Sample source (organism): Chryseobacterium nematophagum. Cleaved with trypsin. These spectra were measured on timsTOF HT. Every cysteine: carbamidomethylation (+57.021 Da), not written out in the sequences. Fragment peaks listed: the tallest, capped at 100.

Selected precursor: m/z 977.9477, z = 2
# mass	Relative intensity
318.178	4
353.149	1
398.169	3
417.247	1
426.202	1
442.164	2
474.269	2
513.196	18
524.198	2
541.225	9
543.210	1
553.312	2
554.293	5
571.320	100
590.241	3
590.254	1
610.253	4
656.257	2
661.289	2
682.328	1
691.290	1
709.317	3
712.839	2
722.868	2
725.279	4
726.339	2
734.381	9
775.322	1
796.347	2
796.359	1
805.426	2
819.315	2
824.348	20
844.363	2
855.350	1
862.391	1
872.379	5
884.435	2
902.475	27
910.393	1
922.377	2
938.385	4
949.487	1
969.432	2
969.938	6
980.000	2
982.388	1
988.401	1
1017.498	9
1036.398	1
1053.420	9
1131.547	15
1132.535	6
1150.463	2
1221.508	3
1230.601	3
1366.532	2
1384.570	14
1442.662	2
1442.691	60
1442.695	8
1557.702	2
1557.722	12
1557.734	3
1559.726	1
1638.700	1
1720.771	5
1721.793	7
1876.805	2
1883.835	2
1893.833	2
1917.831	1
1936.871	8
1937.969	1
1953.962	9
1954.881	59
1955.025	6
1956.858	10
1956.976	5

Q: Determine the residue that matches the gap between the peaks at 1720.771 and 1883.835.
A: The spacing of 163.064 matches tyrosine (Y), whose residue mass is 163.063.

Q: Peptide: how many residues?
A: Peptide length = 18 residues.

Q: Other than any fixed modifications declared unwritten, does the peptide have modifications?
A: No modifications to list.

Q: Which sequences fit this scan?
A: AYYDPDVNDPAYPGVNGK, probability 0.99

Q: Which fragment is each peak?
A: 318.178 y3 +NGK; 417.247 y4 +V; 474.269 y5 +G; 571.320 y6 +P; 734.381 y7 +Y; 805.426 y8 +A; 902.475 y9 +P; 1017.498 y10 +D; 1131.547 y11 +N; 1230.601 y12 +V; 1442.691 y14 +PD; 1557.722 y15 +D; 1720.771 y16 +Y; 1883.835 y17 +Y; 398.169 b3 +AYY; 513.196 b4 +D; 610.253 b5 +P; 725.279 b6 +D; 824.348 b7 +V; 938.385 b8 +N; 1053.420 b9 +D; 1150.463 b10 +P; 1221.508 b11 +A; 1384.570 b12 +Y; 554.293 y6-NH3; 712.839 y14-H2O(2+); 1036.398 b9-NH3; 796.347 a7; 910.393 a8; 969.432 precursor-NH3(2+); 1954.881 precursor; 426.202 PDVN internal; 442.164 YYD internal; 541.225 PDVND internal

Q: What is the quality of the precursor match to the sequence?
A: Against the calculated m/z of 977.9445, the error is +3.3 ppm.